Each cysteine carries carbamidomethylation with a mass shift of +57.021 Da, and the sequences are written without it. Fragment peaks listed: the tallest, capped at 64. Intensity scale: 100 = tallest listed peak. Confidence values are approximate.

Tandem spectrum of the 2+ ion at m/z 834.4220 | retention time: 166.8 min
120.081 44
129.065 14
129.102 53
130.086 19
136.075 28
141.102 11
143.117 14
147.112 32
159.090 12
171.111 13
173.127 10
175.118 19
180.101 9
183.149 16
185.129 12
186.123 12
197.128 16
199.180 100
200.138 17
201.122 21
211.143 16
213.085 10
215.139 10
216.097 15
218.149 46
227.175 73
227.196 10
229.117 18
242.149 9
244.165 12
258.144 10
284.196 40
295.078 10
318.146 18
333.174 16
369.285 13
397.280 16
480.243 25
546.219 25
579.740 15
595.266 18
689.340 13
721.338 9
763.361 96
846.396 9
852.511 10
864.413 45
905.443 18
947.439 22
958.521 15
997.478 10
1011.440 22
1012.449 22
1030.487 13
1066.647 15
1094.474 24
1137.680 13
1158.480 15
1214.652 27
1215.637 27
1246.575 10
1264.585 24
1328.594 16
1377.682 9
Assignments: y(1) 147.112, y(2) 218.149, y(3) 333.174, y(4) 480.243, y(5) 595.266, y(7) 763.361, y(8) 864.413, y(9) 1011.440, y(10) 1158.480, y(10)(2+) 579.740, y(12) 1328.594, y(13)(2+) 721.338, b(2) 227.175, b(4) 397.280, y(1)-H2O 129.102, y(1)-NH3 130.086, y(2)-H2O 200.138, y(2)-NH3 201.122, y(8)-H2O 846.396, y(9)-CH4SO 947.439, y(10)-CH4SO 1094.474, y(12)-CH4SO 1264.585, y(13)-CH4SO(2+) 689.340, a(2) 199.180, a(4) 369.285, internal-LG-CO 143.117, internal-LG 171.111, internal-ILG 284.196, internal-M[Oxidation]M[Oxidation] 295.078, internal-GLM[Oxidation] 318.146, internal-PADFD 546.219, Imm-F 120.081, y(9) 13C 1012.449
Ranked matches:
1) LILGLM[Oxidation]M[Oxidation]TPADFDAK 0.99
Elemental formula: C74H122N16O23S2
Theoretical neutral mass: 1666.8310 Da
Precursor error: -0.9 ppm
Intensity explained: 68%
Protein: Annexin (anxa6, A8KBY8)

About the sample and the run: This sample is of Danio rerio origin. Conditions of this sample: material: whole brain homogenate. Peptides were produced with trypsin as the protease. Spectra were acquired on Q Exactive.